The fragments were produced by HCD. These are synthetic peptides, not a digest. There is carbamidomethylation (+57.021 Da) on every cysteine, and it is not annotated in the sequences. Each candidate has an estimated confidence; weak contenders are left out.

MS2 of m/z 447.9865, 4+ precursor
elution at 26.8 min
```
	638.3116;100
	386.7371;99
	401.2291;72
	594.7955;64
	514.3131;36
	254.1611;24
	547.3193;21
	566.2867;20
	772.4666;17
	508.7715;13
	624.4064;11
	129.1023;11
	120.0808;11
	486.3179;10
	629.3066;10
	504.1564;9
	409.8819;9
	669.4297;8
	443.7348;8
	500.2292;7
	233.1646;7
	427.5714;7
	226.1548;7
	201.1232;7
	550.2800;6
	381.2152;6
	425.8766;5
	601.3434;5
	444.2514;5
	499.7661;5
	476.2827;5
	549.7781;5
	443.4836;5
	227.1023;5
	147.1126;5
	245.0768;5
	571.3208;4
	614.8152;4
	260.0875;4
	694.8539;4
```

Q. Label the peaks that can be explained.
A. {"476.2827": "y4+", "547.3193": "y5+", "772.4666": "y7+", "386.7371": "y7++", "444.2514": "y8++", "508.7715": "y9++", "566.2867": "y10++", "594.7955": "y11++", "638.3116": "y12++", "425.8766": "y12+++", "694.8539": "y13++", "254.1611": "b2+", "401.2291": "b3+", "514.3131": "b4+", "601.3434": "b5+", "499.7661": "y9-H2O++", "629.3066": "y12-H2O++", "500.2292": "b9-H2O++", "486.3179": "a4+", "443.4836": "precursor-H2O++++", "201.1232": "internal LS", "226.1548": "internal PK", "245.0768": "internal DE", "260.0875": "internal SGD", "120.0808": "imm. F", "443.7348": "precursor-H2O++++ iso1"}

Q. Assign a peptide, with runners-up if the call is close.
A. RPFLSGDEDPKASTLR, near certain

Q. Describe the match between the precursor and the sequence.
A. We calculate m/z 447.9864, so the error is +0.2 ppm.

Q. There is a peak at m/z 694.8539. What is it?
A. Peak m/z 694.8539 -> y13++: the last 13 residues (LSGDEDPKASTLR), charge 2+.

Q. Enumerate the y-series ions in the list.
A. y4, y5, y7, y8, y9, y10, y11, y12 and y13.